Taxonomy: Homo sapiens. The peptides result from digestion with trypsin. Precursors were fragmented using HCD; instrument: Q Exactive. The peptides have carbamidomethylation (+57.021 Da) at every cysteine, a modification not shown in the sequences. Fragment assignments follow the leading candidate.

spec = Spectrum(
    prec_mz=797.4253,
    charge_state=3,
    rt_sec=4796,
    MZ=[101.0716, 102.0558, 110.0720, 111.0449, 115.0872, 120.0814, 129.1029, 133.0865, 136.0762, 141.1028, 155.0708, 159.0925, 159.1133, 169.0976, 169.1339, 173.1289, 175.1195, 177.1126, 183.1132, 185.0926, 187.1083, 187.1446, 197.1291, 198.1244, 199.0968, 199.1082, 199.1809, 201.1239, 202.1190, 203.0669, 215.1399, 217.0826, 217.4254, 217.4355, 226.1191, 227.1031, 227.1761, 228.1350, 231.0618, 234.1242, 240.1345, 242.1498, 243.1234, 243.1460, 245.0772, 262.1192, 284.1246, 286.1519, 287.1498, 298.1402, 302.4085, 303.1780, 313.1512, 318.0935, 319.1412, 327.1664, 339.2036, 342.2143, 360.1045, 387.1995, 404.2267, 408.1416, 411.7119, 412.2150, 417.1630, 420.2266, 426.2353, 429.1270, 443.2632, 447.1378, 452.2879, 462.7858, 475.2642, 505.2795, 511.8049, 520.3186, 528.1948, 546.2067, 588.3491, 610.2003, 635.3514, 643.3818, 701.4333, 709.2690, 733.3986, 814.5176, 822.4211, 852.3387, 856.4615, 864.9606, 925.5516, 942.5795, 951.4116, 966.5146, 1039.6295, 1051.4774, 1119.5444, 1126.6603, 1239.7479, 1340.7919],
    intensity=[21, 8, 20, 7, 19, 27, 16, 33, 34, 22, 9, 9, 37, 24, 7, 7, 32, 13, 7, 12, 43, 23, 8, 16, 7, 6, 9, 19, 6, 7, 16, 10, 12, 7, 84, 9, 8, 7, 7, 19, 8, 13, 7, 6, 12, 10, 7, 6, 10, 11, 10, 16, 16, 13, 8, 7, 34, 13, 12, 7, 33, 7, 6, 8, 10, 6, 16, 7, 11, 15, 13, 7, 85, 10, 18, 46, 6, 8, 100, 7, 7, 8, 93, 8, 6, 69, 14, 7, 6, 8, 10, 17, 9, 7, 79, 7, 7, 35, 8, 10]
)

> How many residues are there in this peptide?
It contains 20 residues.

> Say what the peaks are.
101.0716 [Q immonium], 102.0558 [E immonium], 136.0762 [Y immonium], 159.1133 [a2], 169.0976 [b2-H2O], 173.1289 [internal VT-CO], 175.1195 [y1], 183.1132 [internal VT-H2O], 185.0926 [internal SP], 187.1083 [b2], 187.1446 [internal TI-CO], 197.1291 [internal TI-H2O], 198.1244 [internal PQ-CO], 199.1809 [internal LL-CO], 201.1239 [internal VT], 203.0669 [internal SD], 215.1399 [internal TI], 217.0826 [internal DE-CO], 226.1191 [internal PQ], 227.1761 [internal LL], 231.0618 [internal DD], 242.1498 [internal QL], 245.0772 [internal DE], 284.1246 [b3-H2O], 286.1519 [y2-NH3], 303.1780 [y2], 313.1512 [internal SPQ], 318.0935 [internal SDD], 339.2036 [internal PQL], 342.2143 [y6-H2O 2+], 360.1045 [internal DDE], 387.1995 [y3-NH3], 404.2267 [y3], 408.1416 [internal DEY], 417.1630 [b4], 426.2353 [internal ISPQ], 443.2632 [internal K(+114.04)VT], 447.1378 [internal SDDE], 452.2879 [internal PQLL], 462.7858 [y8-H2O 2+], 475.2642 [y4], 505.2795 [internal YK(+114.04)V], 511.8049 [y9-NH3 2+], 520.3186 [y9 2+], 528.1948 [b5-H2O], 546.2067 [b5], 588.3491 [y5], 701.4333 [y6], 709.2690 [b6], 814.5176 [y7], 925.5516 [y8-NH3], 942.5795 [y8], 951.4116 [b7], 1039.6295 [y9], 1126.6603 [y10], 1239.7479 [y11], 1340.7919 [y12]

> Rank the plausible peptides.
VSDDEYK(+114.04)VTISPQLLLATQR
Confidence: confident, 99%
Close rivals: -

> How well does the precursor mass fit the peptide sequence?
The m/z calculates to 797.4236, so the error is +2.2 ppm.